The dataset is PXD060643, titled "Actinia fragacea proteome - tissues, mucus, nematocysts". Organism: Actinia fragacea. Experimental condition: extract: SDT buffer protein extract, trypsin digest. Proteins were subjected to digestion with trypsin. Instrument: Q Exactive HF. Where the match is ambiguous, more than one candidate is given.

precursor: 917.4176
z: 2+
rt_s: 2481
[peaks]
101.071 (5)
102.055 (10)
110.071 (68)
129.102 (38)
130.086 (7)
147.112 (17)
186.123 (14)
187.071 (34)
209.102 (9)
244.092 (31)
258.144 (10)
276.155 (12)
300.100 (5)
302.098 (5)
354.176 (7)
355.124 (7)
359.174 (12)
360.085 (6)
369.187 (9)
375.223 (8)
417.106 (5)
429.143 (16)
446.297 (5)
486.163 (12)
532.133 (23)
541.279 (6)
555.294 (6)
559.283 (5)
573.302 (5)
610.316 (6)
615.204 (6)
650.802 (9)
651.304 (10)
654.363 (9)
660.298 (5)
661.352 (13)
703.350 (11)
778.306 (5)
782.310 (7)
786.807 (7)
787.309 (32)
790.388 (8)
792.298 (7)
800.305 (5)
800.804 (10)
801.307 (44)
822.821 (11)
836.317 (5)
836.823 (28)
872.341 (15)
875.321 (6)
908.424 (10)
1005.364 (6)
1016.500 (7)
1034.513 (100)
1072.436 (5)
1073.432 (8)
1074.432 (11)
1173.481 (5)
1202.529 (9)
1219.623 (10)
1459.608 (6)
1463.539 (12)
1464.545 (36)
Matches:
- C[Pyro-carbamidomethyl]VGEGEGKPFEGTQVEK (confidence 0.70)
Observed mass: 1832.821 Da
Peak annotations:
147.112: y1
276.155: y2
375.223: y3
661.352: y6
790.388: y7
1034.513: y9
1219.623: y11
610.316: y11 2+
703.350: y13 2+
300.100: b3
429.143: b4
486.163: b5
615.204: b6
1173.481: b11
1459.608: b14
129.102: y1-H2O
130.086: y1-NH3
258.144: y2-H2O
1016.500: y9-H2O
782.310: b8-H2O
244.092: internal GEG
660.298: internal PFEGTQ
101.071: immonium Q
102.055: immonium E